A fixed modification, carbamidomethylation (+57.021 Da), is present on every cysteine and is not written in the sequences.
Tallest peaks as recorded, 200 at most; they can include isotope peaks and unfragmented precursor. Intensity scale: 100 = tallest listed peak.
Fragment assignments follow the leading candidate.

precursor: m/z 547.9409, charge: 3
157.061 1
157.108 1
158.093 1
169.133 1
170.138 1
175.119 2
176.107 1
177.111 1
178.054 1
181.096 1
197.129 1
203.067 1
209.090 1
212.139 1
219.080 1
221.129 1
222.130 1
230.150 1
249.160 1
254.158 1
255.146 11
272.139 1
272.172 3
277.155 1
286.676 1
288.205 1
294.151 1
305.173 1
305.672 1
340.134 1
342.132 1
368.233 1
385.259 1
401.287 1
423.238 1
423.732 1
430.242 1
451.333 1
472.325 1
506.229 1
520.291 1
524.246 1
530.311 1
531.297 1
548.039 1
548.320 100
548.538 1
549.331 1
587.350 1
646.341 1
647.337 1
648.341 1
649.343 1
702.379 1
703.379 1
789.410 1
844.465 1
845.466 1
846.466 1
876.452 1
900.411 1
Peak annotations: 157.11 is y1-18, 158.09 is y1-17, 175.12 is y1, 288.21 is y2, 401.29 is y3, 472.33 is y4, 524.25 is b5, 587.35 is y5, 702.38 is y6, 703.38 is y6 13C, 789.41 is y7, 876.45 is y8
Matches:
1. VGHETIESSDDAILR (confidence 0.99)
Modified residues: none | Elemental formula: C68H112N20O27 | Theoretical neutral mass: 1640.8006 Da | Error: +0.2 ppm | Cleavages seen: 9 of 14 | Organism: Bombyx mori | Neutral mass: 1640.801 Da | Order not shown by the fragments: V1-T5, I6-E7

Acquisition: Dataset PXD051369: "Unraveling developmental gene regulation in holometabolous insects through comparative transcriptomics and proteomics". Sample species: Bombyx mori. Sample conditions: material: whole animal; time: pupa, day 3 post-pupation; stage: pupa. Enzyme used for proteolysis: trypsin. Instrument: Orbitrap Exploris 480; fragmentation: HCD.